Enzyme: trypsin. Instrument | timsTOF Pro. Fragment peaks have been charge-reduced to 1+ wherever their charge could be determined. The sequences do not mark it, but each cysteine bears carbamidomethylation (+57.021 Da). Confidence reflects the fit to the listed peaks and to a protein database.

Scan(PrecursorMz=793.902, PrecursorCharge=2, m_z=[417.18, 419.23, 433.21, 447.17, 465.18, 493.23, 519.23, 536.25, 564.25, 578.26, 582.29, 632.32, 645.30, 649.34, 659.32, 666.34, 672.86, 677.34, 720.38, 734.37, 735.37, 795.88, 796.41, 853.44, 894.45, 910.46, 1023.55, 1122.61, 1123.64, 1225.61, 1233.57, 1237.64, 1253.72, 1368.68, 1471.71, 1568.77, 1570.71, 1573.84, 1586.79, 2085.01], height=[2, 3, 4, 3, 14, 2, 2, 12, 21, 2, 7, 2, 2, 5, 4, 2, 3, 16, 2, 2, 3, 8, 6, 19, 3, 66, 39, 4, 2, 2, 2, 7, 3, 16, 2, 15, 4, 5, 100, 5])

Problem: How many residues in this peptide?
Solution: Residue count: 14.

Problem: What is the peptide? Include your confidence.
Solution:
#1 FAMDVIGGK(+86.04)YNSAK (0.90)

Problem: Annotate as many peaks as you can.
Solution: [(1586.79, "precursor"), (910.46, "y8"), (1023.55, "y9"), (564.25, "b5"), (853.44, "y7"), (677.34, "b6"), (1368.68, "y12"), (465.18, "b4"), (536.25, "a5"), (582.29, "y5"), (1237.64, "y11"), (796.41, "y6"), (649.34, "a6"), (1122.61, "y10"), (659.32, "b6-H2O"), (447.17, "b4-H2O"), (419.23, "y4"), (417.18, "int(AMDV)"), (734.37, "b7")]

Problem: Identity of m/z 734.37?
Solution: For m/z 734.37, the assignment is b7: the first 7 residues (FAMDVIG), charge 1+.

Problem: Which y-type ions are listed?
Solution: y4, y5, y6, y7, y8, y9, y10, y11 and y12.

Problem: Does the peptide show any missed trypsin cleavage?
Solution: No.

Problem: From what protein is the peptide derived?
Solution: Tyrosine-protein phosphatase non-receptor type 23 (Ptpn23, Q6PB44), residues 300 to 313.